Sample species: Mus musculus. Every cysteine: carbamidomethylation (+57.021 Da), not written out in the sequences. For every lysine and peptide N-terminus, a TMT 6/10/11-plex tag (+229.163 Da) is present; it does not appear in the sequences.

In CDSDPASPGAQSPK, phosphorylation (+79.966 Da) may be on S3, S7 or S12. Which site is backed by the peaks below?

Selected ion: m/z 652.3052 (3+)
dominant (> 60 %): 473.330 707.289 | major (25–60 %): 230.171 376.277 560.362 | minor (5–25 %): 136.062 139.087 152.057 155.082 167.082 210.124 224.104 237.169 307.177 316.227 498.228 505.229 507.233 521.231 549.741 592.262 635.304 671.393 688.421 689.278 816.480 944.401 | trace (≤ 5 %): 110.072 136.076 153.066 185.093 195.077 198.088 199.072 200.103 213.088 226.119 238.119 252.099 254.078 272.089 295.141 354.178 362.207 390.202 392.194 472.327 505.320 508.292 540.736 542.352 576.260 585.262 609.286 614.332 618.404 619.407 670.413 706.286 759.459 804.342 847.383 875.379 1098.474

Judged by b3 at 592.262, b4 at 707.289 and b5 at 804.342, the fit is to S7 and not to S3. S7 fits y3 at 560.362, y4 at 688.421 and y6 at 816.480; the alternative, S12, fails to. The site is S7: CDSDPAS(ph)PGAQSPK.

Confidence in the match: confident, 99%
Marked peaks: 155.082 is internal PG | 167.082 is internal SP-H2O | 185.093 is internal SP | 200.103 is internal AQ | 213.088 is internal DP | 226.119 is internal PGA | 230.171 is cleaved tag | 237.169 is y2++ | 354.178 is internal PGAQ | 362.207 is a1 | 376.277 is y1 | 390.202 is b1 | 473.330 is y2 | 505.229 is b2 | 542.352 is y3-H2O | 560.362 is y3 | 592.262 is b3 | 670.413 is y4-H2O | 671.393 is y4-NH3 | 688.421 is y4 | 689.278 is b4-H2O | 707.289 is b4 | 759.459 is y5 | 804.342 is b5 | 816.480 is y6 | 847.383 is a6 | 875.379 is b6 | 944.401 is b7-H3PO4 | 1098.474 is b9-H3PO4